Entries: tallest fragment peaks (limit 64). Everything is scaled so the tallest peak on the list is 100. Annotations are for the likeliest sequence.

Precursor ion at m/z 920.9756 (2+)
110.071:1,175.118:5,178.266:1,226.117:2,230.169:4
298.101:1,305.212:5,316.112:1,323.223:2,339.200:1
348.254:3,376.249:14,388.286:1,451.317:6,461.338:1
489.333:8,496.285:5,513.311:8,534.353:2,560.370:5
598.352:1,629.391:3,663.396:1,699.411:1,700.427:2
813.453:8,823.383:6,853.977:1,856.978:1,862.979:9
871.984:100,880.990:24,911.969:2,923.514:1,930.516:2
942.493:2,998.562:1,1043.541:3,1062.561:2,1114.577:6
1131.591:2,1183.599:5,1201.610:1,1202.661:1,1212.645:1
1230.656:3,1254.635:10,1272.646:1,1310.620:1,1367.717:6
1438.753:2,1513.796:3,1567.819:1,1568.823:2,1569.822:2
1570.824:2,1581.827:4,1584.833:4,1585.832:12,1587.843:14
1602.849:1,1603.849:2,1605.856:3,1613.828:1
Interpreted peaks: 175.118 [y1] | 513.311 [y4] | 699.411 [y6] | 813.453 [y8] | 942.493 [y9] | 1043.541 [y10] | 1114.577 [y11] | 376.249 [b1] | 489.333 [b2] | 560.370 [b3] | 496.285 [y4-NH3] | 1183.599 [y12-H3PO4] | 1254.635 [y13-H3PO4] | 1367.717 [y14-H3PO4] | 629.391 [b4-H3PO4] | 700.427 [b5-H3PO4] | 930.516 [b7-H3PO4] | 1131.591 [b10-H3PO4] | 1230.656 [b11-H3PO4] | 1310.620 [b11-H2O] | 348.254 [a1] | 461.338 [a2] | 871.984 [parent-H3PO4²⁺] | 911.969 [parent-H2O²⁺] | 226.117 [int. PQ] | 339.200 [int. PQI] | 305.212 [intact tag]
Sequence: [+304.2071]-AIAS[+79.9663]ATEGGSVPQIR
Conf.: very high, 99%
Other contenders: nothing close
Modifications: a TMTpro tag on the N-terminus and phosphorylation on S4; Chemical formula: C69[13C]7H131N20[15N]2O28P; Precursor mass error: -2.7 ppm; Intensity explained: 63%; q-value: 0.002; Measured neutral mass: 1839.937 Da; Order taken from the database: S10-V11, P12-I14

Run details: Recorded for this sample: fraction: 5. Digestion protease: trypsin. Fragmentation = HCD.